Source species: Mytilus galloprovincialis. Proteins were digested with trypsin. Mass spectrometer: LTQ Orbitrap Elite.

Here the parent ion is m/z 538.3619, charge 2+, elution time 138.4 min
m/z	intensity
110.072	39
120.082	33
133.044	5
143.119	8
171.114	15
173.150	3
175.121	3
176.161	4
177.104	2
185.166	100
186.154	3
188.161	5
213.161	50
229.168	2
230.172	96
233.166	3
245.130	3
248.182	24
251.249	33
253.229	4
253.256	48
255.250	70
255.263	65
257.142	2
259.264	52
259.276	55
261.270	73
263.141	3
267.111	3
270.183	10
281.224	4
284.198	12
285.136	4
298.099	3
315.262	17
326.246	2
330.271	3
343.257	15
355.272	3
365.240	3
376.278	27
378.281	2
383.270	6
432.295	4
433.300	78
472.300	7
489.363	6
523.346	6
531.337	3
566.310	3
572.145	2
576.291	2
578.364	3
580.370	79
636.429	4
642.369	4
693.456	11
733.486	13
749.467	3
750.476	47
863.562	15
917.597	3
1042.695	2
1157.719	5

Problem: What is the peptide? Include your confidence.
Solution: IVIGLFGK(+229.16) [very strong, 99%]

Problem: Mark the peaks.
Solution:
| m/z | ion |
|---|---|
| 120.082 | Imm-F |
| 185.166 | a(2) |
| 213.161 | b(2) |
| 230.172 | cleaved tag |
| 270.183 | int(VIG) |
| 284.198 | int(IGL) |
| 326.246 | b(3) |
| 355.272 | a(4) |
| 376.278 | y(1) |
| 383.270 | b(4) |
| 433.300 | y(2) |
| 580.370 | y(3) |
| 693.456 | y(4) |
| 750.476 | y(5) |
| 863.562 | y(6) |

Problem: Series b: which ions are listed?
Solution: b2, b3 and b4.